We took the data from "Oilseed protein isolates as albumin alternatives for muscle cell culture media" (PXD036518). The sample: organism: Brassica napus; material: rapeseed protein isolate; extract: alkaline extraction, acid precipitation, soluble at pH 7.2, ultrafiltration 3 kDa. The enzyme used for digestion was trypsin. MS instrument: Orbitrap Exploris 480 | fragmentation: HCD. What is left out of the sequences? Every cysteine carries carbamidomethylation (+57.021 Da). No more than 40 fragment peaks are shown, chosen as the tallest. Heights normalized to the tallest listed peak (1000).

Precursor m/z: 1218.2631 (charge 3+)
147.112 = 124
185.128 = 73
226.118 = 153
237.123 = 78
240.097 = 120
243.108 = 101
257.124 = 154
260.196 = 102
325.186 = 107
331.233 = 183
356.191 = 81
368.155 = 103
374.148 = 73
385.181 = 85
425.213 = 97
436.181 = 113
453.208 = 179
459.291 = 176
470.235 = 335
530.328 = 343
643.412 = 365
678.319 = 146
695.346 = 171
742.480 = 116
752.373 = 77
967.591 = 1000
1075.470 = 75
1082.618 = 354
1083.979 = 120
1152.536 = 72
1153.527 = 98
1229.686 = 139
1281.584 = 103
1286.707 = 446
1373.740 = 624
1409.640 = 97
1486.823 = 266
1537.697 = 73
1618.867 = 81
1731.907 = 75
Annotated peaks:
147.112,y1 +K
260.196,y2 +L
331.233,y3 +A
459.291,y4 +Q
530.328,y5 +A
643.412,y6 +L
742.480,y7 +V
967.591,y9 +PQ
1082.618,y10 +D
1229.686,y11 +F
1286.707,y12 +G
1373.740,y13 +S
1486.823,y14 +L
1731.907,y16 +NM
185.128,b2 +LA
356.191,b4 +GN
470.235,b5 +N
695.346,b7 +PQ
752.373,b8 +G
1152.536,b12
1281.584,b13 +Q(deam)
1409.640,b14 +Q
1537.697,b15 +Q
453.208,b5-NH3
678.319,b7-NH3
226.118,internal-PQ
243.108,internal-QN
257.124,internal-QQ
325.186,internal-PQV
374.148,internal-QNM
385.181,internal-QQQ
Interpretation: LAGNNPQGGSQQQ(deam)QQQQQNMLSGFDPQVLAQALK (0.45); or LAGNNPQGGSQQ(deam)QQQQQQNMLSGFDPQVLAQALK (0.20); or LAGNNPQGGSQ(deam)QQQQQQQNMLSGFDPQVLAQALK (0.20); or LAGNNPQGGSQQQQ(deam)QQQQNMLSGFDPQVLAQALK (0.05)
Localization is not certain.